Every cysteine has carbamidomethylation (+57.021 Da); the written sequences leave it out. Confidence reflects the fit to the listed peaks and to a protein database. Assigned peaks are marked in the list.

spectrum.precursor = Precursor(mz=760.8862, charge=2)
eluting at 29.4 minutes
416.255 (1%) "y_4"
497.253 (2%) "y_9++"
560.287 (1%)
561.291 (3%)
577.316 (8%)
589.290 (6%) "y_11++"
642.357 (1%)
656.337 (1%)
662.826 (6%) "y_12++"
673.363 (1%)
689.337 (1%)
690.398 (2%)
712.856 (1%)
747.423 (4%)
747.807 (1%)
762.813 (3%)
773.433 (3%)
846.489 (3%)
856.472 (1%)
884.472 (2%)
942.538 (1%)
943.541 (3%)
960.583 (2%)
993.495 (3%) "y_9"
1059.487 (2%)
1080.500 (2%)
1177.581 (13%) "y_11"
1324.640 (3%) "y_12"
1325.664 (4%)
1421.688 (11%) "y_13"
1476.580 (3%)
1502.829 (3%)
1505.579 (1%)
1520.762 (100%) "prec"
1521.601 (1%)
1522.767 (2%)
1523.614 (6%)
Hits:
#1 VPFPSPTTYDAAVR: 90%
PTMs: none; Matched intensity: 69%; Bond coverage: 5 of 13; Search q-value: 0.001; Residues the ladder does not order: P4-S5, P6-D10, A11-R14

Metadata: The sample derives from Periconia digitata. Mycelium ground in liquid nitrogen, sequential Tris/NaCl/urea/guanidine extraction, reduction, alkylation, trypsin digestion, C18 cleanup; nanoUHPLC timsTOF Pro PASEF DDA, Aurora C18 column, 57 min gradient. Recorded for this sample: strain: Y3 (CNCM I-4278); material: mycelium. Digest: trypsin. Instrument used: timsTOF Pro.